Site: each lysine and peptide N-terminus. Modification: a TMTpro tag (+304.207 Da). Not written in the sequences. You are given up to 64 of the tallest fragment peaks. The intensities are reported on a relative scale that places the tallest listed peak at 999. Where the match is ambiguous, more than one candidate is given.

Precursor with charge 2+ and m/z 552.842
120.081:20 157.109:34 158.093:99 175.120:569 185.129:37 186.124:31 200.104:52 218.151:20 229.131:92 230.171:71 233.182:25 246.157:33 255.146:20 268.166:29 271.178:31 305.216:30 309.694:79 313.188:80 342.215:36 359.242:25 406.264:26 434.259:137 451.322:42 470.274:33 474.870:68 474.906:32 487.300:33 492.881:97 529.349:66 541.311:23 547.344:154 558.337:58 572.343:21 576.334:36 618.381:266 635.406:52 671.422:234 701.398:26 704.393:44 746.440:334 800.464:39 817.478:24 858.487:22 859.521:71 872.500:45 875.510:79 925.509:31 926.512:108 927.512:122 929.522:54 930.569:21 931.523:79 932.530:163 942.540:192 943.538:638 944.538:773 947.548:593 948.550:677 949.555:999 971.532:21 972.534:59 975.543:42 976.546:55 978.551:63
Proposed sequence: ELAQLAR
Reliability: about even
Not ruled out: EIAQLAR [about even]
These differ only by I and L, which have the same mass.
Observed mass: 1103.669 Da
Annotated peaks for the leading candidate:
| m/z | ion |
|---|---|
| 175.120 | y1 |
| 746.440 | b4 |
| 618.381 | b3 |
| 671.422 | y6 |
| 547.344 | b2 |
| 434.259 | b1 |
| 158.093 | y1-NH3 |
| 229.131 | y2-NH3 |
| 313.188 | internal LAQ |
| 859.521 | b5 |
| 558.337 | y5 |
| 342.215 | y3-NH3 |
| 157.109 | y1-H2O |
| 470.274 | y4-NH3 |
| 246.157 | y2 |
| 487.300 | y4 |
| 305.216 | cleaved tag |
| 406.264 | a1 |
| 359.242 | y3 |
| 541.311 | y5-NH3 |
| 930.569 | b6 |

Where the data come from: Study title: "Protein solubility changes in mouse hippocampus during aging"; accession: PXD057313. The sample originates from Mus musculus. Recorded for this sample: run type: fraction series; material: hippocampus; fraction: 40. Peptides were produced with trypsin as the protease. MS2 spectra: HCD, acquired on Orbitrap Exploris 480.